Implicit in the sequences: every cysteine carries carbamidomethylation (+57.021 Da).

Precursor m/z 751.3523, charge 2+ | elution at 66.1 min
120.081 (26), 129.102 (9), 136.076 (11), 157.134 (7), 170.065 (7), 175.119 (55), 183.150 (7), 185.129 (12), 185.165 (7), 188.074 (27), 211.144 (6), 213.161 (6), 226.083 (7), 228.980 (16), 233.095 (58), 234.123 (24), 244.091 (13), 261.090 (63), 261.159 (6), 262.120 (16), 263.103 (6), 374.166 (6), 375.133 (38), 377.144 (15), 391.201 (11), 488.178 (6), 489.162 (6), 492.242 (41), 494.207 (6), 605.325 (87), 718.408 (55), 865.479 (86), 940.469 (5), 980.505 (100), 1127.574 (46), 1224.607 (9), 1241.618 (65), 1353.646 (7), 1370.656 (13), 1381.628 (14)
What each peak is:
980.505	y8
605.325	y5
865.479	y7
1241.618	y10
261.090	b2
233.095	a2
175.119	y1
718.408	y6
1127.574	y9
492.242	y4
375.133	b3
120.081	imm. F
234.123	int NF-CO
262.120	int NF
377.144	int NFD
1370.656	y11
244.091	int EN
226.083	int EN-H2O
263.103	int FD
374.166	y3-NH3
261.159	int FI
Possible identities:
1) MENFDFILTTDR (0.99)
Elemental formula: C66H100N16O22S | Calculated mass: 1500.6919 Da | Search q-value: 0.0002 | Neutral mass: 1500.690 Da

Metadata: Sample details: organism: Metallosphaera javensis; material: whole cells; treatment: none (host monoculture). Digestion protease: trypsin. Fragmentation by HCD; spectra measured on Orbitrap Exploris 480.